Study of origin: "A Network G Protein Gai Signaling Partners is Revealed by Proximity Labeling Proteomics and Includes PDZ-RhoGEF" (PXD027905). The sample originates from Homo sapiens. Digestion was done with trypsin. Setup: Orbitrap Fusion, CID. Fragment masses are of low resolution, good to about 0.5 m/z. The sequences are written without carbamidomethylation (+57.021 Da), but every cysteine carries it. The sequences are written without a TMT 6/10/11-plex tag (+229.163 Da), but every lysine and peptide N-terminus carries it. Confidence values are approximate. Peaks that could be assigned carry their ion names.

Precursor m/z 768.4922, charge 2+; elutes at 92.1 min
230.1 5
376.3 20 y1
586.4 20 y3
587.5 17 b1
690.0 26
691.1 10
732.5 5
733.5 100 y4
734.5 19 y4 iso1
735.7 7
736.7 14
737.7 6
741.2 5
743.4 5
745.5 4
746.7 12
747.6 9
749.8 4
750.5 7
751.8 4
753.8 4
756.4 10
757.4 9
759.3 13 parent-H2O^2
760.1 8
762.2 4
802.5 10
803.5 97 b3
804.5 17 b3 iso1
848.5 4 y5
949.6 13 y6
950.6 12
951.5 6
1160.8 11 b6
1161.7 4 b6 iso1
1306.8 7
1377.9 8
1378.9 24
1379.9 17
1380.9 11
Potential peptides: {"KTDFPIK": 0.99}
Mods: only the fixed ones; Calculated monoisotopic mass: 1534.9691 Da; Intensity explained: 57%; Bond coverage: 5 of 6; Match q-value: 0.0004; Organism: Homo sapiens; Order taken from the database: P5-I6